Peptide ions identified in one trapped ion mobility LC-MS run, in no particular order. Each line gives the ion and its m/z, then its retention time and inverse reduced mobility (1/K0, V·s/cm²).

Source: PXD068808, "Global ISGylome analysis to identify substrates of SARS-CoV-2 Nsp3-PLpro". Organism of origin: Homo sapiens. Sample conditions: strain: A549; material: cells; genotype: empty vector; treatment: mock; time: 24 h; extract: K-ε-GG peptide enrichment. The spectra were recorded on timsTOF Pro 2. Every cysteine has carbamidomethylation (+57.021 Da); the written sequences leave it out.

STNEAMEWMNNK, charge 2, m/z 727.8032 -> 1/K0 0.929, RT 31.8 min
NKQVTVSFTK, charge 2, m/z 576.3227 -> 1/K0 0.842, RT 23.1 min
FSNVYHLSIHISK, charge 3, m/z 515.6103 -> 1/K0 0.770, RT 32.1 min
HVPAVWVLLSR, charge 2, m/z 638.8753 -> 1/K0 0.898, RT 42.4 min
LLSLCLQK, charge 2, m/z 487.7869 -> 1/K0 0.796, RT 34.8 min
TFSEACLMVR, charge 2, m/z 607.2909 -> 1/K0 0.857, RT 34.1 min
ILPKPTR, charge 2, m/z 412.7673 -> 1/K0 0.804, RT 17.8 min
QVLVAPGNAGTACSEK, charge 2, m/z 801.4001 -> 1/K0 1.007, RT 25.1 min
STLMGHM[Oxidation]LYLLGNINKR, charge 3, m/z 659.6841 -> 1/K0 0.876, RT 39.3 min
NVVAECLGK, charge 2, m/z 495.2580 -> 1/K0 0.783, RT 24.6 min
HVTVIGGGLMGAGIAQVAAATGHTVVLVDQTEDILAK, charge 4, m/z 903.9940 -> 1/K0 0.933, RT 53.3 min
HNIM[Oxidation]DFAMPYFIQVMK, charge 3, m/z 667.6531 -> 1/K0 0.890, RT 47.7 min
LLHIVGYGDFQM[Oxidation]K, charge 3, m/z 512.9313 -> 1/K0 0.758, RT 34.8 min
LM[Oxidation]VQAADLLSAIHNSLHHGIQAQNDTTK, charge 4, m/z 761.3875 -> 1/K0 0.917, RT 42.1 min
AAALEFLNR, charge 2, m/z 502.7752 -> 1/K0 0.793, RT 35.7 min
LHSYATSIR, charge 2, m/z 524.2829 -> 1/K0 0.832, RT 20.8 min
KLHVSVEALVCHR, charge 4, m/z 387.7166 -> 1/K0 0.720, RT 28.4 min
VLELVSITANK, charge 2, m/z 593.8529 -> 1/K0 0.860, RT 37.1 min
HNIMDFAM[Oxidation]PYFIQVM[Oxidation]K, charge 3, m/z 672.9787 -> 1/K0 0.888, RT 44.3 min